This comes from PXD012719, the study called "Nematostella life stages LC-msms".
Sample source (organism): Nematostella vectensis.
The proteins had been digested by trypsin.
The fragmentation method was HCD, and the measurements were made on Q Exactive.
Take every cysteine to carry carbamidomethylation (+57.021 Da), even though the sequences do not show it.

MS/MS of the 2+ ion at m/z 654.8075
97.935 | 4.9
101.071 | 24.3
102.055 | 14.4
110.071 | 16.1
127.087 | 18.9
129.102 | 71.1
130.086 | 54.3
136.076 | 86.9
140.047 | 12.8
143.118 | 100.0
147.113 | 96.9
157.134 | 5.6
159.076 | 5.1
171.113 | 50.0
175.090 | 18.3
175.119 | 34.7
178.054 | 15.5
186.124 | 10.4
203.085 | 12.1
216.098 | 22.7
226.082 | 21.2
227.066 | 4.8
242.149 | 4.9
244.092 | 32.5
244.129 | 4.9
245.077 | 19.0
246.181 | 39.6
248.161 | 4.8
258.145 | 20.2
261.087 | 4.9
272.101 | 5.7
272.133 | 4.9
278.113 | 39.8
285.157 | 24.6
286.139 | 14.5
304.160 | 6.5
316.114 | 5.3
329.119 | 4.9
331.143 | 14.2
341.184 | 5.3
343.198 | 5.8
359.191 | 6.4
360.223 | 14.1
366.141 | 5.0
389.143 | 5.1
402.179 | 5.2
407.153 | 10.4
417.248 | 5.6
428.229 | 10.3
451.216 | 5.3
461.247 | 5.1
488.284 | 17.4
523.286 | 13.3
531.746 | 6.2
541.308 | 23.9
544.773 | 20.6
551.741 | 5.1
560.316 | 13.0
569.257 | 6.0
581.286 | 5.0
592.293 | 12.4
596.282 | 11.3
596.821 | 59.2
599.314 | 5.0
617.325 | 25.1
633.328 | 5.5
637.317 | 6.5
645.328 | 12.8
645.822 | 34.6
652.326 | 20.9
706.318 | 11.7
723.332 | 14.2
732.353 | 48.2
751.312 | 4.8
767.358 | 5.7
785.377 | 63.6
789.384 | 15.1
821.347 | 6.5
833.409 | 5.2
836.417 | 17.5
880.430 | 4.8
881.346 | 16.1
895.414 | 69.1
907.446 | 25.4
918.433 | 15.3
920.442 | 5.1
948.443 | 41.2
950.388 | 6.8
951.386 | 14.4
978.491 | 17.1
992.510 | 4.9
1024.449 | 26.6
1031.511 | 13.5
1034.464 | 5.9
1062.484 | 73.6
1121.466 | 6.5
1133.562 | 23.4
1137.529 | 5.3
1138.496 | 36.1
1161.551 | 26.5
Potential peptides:
- AVNEYDEALER: secure, 99%
Molecular formula: C55H85N15O22
Calculated mass: 1307.5994 Da
Precursor error: +0.8 ppm
Matched intensity: 30%
Bonds covered: 9 of 10
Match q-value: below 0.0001
Source protein: Tetratricopeptide repeat protein 30 (NEMVEDRAFT_v1g159517, A7RJI3)
Precursor neutral mass: 1307.600 Da
Identified fragments: {"a2": 143.118, "immonium Y": 136.076, "y7": 895.414, "b2": 171.113, "y6": 732.353, "y9": 1138.496, "y1": 175.119, "y8": 1024.449, "y5": 617.325, "b3": 285.157, "y4": 488.284, "immonium E": 102.055, "int. NEY": 407.153, "b7": 821.347, "y2": 304.160, "y9-NH3": 1121.466, "y3": 417.248, "int. DEA": 316.114, "int. NEY-H2O": 389.143, "y5-H2O": 599.314}